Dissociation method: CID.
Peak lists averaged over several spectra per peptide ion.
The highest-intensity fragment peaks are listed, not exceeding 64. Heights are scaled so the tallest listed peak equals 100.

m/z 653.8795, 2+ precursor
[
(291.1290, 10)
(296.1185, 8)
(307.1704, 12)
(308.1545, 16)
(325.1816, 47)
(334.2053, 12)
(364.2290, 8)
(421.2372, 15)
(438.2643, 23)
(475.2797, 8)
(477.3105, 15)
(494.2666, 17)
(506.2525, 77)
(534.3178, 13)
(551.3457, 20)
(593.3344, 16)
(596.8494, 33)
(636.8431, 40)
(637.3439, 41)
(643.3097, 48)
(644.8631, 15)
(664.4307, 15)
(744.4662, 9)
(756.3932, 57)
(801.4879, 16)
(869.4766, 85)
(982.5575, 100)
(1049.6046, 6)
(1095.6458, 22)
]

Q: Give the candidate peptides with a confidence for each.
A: NPILLLHPLGGY, firm

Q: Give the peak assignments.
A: [(296.12, "y3"), (506.25, "y5"), (643.31, "y6"), (756.39, "y7"), (869.48, "y8"), (982.56, "y9"), (1095.65, "y10"), (596.85, "y11^2"), (325.18, "b3"), (438.26, "b4"), (551.35, "b5"), (664.43, "b6"), (801.49, "b7"), (307.17, "b3-18"), (308.15, "b3-17"), (421.24, "b4-17"), (534.32, "b5-17"), (644.86, "precursor-18^2"), (364.23, "LLH internal"), (477.31, "LLLH internal")]

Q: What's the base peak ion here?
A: m/z 982.5575 is assigned as y9, that is, the last 9 residues (LLLHPLGGY), charge 1+.

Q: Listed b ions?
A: b3, b4, b5, b6 and b7.

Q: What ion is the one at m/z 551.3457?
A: The ion at m/z 551.3457 is b5, corresponding to the first 5 residues (NPILL), charge 1+.